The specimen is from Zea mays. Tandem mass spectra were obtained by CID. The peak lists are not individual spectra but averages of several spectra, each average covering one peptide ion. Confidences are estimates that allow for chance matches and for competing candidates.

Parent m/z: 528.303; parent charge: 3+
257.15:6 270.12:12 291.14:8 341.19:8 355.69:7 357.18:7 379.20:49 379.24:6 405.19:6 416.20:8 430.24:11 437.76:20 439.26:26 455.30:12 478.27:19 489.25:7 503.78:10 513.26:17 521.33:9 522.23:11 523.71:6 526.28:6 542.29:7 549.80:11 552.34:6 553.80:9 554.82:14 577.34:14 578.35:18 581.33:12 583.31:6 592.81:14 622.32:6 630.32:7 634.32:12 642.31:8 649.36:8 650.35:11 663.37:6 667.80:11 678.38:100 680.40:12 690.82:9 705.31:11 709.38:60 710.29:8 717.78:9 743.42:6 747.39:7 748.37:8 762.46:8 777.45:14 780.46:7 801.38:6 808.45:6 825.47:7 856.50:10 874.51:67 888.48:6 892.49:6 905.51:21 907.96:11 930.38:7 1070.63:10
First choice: PETGKPVPVTVVGFR 0.99
Mods: none
Elemental formula: C73H119N19O20
Calculated mass: 1581.8879 Da
Explained intensity: 50%
Backbone bonds with an ion: 8 of 14
Order not fixed by the main ion series: E2-K5, P6-V7, G13-R15
Labelled peaks:
379.20  y3
478.27  y4
577.34  y5
678.38  y6
777.45  y7
874.51  y8
437.76  y8++
1070.63  y10
743.42  y14++
513.26  b5
709.38  b7
905.51  b9
503.78  b10++
856.50  y8-H2O
888.48  b9-NH3
416.20  int. ETGK